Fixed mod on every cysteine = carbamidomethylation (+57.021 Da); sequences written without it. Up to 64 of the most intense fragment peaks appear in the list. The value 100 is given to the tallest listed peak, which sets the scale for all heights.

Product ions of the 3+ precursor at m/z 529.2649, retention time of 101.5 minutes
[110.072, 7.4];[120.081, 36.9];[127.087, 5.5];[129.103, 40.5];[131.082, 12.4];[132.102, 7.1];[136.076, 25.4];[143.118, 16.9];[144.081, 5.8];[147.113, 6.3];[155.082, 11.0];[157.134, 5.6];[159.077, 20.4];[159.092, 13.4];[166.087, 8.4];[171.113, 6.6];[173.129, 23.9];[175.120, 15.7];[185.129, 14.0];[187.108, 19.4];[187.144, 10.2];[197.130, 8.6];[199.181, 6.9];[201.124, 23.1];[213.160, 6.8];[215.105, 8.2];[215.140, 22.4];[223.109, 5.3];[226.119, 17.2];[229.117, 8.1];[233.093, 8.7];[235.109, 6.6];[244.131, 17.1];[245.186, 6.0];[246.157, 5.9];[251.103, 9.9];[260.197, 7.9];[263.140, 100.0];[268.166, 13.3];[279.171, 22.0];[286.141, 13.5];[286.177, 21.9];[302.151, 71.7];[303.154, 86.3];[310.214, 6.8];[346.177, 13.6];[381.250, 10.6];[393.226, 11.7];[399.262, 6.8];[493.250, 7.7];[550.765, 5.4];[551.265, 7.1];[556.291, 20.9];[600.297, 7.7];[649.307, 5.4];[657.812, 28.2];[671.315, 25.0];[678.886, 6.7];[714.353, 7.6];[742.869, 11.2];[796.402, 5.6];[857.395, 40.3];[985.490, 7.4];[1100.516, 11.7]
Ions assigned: y1 (175.120), y2 (246.157), y3 (393.226), y4 (556.291), y5 (671.315), y6 (857.395), y7 (985.490), y7++ (493.250), y8 (1100.516), y8++ (550.765), y9++ (600.297), y10++ (657.812), y11++ (714.353), y12++ (742.869), b2 (159.077), a2 (131.082), int. GID (286.141), F immonium (120.081), Y immonium (136.076), W immonium (159.092), y8++ 13C (551.265)
Assignment: TGIDVDKWDYFAR, probability 0.99
Molecular formula: C73H104N18O22; Calculated monoisotopic mass: 1584.7573 Da; Intensity explained: 32%; Backbone bonds with an ion: 12 of 12; Observed mass: 1584.773 Da

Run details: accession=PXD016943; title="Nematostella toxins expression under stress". Taxonomy: Nematostella vectensis. Recorded for this sample: material: whole polyps (3 females pooled); strain: North Carolina population; treatment: control (20 °C, normal conditions). Proteins were proteolysed with trypsin. Data were collected with HCD fragmentation on Q Exactive.